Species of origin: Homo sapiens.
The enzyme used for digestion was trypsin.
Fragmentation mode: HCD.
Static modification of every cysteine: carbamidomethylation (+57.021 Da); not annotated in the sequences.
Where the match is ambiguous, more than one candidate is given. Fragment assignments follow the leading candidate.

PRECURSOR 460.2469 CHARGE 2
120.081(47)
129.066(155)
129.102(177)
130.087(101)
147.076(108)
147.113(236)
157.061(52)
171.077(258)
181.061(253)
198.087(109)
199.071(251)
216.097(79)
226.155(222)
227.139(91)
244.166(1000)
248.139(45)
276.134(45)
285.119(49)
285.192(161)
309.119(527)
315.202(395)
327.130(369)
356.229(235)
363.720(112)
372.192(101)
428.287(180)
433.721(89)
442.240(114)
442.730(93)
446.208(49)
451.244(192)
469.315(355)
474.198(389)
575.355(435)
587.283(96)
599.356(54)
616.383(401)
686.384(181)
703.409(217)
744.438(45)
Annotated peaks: [(244.166, "y2"), (575.355, "y5"), (315.202, "y3"), (474.198, "b4-H2O"), (327.130, "b3-H2O"), (199.071, "b2-H2O"), (147.113, "y1"), (226.155, "y2-H2O"), (703.409, "y6"), (451.244, "p-H2O++"), (686.384, "y6-NH3"), (428.287, "y4"), (129.102, "y1-H2O"), (198.087, "internal SQ-H2O"), (130.087, "y1-NH3"), (587.283, "b5-H2O"), (227.139, "y2-NH3"), (216.097, "internal SQ"), (120.081, "immonium F"), (276.134, "internal QF"), (248.139, "internal QF-CO")]
Best hit: (ac)-SSQFLAPK (confidence 0.99)
Calculated mass: 918.4811 Da
Error: -2.0 ppm
Matched intensity: 60%
Source protein: START domain-containing protein 10 (STARD10, Q9Y365)
Residues whose order the peaks leave open: S1-S2